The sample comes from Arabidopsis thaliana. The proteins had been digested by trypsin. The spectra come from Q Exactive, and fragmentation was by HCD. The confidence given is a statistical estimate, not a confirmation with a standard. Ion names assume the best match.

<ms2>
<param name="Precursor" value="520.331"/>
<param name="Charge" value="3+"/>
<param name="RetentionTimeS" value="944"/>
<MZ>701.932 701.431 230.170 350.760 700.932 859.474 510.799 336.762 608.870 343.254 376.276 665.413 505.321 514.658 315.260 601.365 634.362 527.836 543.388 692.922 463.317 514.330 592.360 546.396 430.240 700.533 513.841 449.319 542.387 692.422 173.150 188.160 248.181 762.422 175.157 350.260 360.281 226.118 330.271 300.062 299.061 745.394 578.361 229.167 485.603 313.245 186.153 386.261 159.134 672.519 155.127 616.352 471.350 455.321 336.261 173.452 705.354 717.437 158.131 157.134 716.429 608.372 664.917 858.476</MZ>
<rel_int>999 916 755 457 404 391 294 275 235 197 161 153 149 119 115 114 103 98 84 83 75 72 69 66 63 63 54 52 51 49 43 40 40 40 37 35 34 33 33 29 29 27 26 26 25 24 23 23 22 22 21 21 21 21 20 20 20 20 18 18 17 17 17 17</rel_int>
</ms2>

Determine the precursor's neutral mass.
Evaluating 3 × (m/z − 1.00728) gives 1557.971 Da.

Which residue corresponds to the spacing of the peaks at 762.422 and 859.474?
Measured gap 97.052 versus residue mass 97.053: a match to proline (P).

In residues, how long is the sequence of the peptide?
Number of residues: 7.

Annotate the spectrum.
- y1, 376.276
- y2, 505.321
- y3, 634.362
- y4, 762.422
- y5, 859.474
- y5²⁺, 430.240
- y6²⁺, 608.870
- b1, 343.254
- b2²⁺, 350.760
- b4²⁺, 463.317
- b5²⁺, 527.836
- b6²⁺, 592.360
- y3-H2O, 616.352
- y4-NH3, 745.394
- a1, 315.260
- a2, 672.519
- p-H2O³⁺, 514.330
- p-NH3³⁺, 514.658
- tag ion, 230.170

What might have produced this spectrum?
[TMT6plex]-LK[TMT6plex]PQEEK[TMT6plex] [high, 99%]

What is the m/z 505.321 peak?
The identity of the m/z 505.321 peak is y2: the last 2 residues (EK), charge 1+.

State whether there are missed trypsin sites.
There are none.